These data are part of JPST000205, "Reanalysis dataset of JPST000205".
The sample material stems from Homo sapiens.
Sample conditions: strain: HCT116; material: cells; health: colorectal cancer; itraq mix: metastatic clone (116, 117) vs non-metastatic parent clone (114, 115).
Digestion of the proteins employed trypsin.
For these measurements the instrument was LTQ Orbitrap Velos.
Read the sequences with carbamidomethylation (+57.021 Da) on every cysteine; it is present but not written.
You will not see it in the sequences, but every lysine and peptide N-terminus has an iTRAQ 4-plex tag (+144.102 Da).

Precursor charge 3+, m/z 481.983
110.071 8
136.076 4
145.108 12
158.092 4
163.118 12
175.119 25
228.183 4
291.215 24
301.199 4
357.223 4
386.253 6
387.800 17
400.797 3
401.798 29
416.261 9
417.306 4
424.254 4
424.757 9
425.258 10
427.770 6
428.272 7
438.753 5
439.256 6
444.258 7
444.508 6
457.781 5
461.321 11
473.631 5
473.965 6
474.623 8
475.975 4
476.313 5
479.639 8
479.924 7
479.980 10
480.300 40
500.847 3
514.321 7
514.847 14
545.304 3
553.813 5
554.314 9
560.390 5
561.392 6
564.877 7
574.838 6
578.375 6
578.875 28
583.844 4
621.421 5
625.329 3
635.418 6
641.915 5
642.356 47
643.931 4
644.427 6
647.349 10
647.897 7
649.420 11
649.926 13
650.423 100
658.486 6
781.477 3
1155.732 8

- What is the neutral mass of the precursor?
  The expression (m/z − 1.00728) × 3 evaluates to 1442.927 Da.

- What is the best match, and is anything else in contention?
  KLKPEQIR - confident

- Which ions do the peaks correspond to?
  145.108 = whole tag, 158.092 = y_1-NH3, 175.119 = y_1, 401.798 = b_3 2+, 416.261 = y_3, 417.306 = b_1, 457.781 = y_6 2+, 475.975 = precursor-H2O 3+, 476.313 = precursor-NH3 3+, 514.321 = y_7 2+, 514.847 = b_5 2+, 545.304 = y_4, 578.875 = b_6 2+, 625.329 = y_5-NH3, 635.418 = b_7 2+, 642.356 = y_5

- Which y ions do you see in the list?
  y1, y3, y4, y5, y6 and y7.

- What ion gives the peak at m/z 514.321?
  m/z 514.321: y_7 2+, the last 7 residues (LKPEQIR), charge 2+.

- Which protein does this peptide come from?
  Protein Wiz (WIZ, O95785), residues 1175 to 1182.